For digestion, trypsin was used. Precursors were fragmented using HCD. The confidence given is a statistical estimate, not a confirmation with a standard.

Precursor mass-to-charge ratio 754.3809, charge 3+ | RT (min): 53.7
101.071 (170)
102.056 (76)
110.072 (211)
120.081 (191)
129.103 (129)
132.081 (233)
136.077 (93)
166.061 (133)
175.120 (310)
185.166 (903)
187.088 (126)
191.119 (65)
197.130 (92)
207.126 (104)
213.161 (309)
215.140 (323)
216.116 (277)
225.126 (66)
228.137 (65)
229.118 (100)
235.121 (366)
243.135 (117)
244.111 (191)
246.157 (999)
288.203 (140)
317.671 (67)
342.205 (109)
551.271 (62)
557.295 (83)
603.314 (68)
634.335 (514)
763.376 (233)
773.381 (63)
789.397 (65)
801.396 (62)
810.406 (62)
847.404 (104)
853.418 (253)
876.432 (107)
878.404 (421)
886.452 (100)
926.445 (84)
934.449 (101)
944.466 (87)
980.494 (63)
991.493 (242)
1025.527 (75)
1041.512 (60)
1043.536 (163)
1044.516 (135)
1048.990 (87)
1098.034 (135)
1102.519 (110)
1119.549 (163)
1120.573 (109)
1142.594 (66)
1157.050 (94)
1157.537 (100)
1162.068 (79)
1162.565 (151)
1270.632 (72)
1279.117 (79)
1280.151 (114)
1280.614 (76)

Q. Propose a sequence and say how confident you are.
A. {"ELTEIKDDVVQLDEPQFSR": 0.99}

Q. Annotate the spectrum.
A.
y(5): 634.335
y(7): 878.404
a(2): 215.140
y(1): 175.120
y(8): 991.493
y(6): 763.376
imm F: 120.081
imm Q: 101.071
b(9): 1043.536
y(9): 1119.549
b(2): 243.135
y(9)-NH3: 1102.519
y(15)-NH3 2+: 886.452
b(8): 944.466
b(8)-H2O: 926.445
a(1): 102.056
b(9)-H2O: 1025.527
y(5) 2+: 317.671
b(10): 1142.594
b(2)-H2O: 225.126
y(9)-H2O 2+: 551.271

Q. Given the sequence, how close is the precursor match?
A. Error -0.6 ppm vs. calculated m/z 754.3814.

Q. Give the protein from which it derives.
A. Mitochondrial import receptor subunit TOM22 (TOM22, P49334), residues 3 to 21.

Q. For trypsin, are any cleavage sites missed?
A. The peptide has 1, after K6.

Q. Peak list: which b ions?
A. b2, b8, b9 and b10.